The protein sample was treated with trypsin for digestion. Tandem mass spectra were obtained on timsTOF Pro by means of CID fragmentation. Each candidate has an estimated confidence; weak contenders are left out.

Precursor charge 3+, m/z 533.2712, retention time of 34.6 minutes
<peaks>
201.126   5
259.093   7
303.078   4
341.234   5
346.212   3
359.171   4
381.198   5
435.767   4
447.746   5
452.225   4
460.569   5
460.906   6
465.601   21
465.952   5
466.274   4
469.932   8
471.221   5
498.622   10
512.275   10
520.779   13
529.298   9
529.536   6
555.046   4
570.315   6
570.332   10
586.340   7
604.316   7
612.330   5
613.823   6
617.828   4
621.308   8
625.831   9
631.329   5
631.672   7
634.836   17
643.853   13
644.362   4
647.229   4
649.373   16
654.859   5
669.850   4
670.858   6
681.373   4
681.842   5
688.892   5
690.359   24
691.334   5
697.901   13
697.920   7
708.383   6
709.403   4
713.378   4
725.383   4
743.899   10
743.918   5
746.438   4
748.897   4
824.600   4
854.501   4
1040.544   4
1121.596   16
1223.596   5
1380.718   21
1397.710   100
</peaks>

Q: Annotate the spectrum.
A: y5^2+ = 346.21 | y8 +FSD = 1040.54 | y8^2+ = 520.78 | y9^2+ +V = 570.32 | y10^2+ +E = 634.84 | y11 +E = 1397.71 | y12^2+ +V = 748.90 | b2 +TV = 201.13 | y10-H2O^2+ = 625.83 | y11-H2O^2+ = 690.36

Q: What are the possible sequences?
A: TVEEVFSDFRGRR
Confidence: firm

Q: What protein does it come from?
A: PHD finger protein ALFIN-LIKE 6 (AL6, Q8S8M9), residues 11 to 23; the same sequence is also encoded elsewhere (other genes: 4).

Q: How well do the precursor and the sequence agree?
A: The theoretical value, m/z 533.2742, yields a relative error of -5.7 ppm.

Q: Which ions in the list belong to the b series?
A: b2.

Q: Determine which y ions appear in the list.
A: y5, y8, y9, y10, y11 and y12.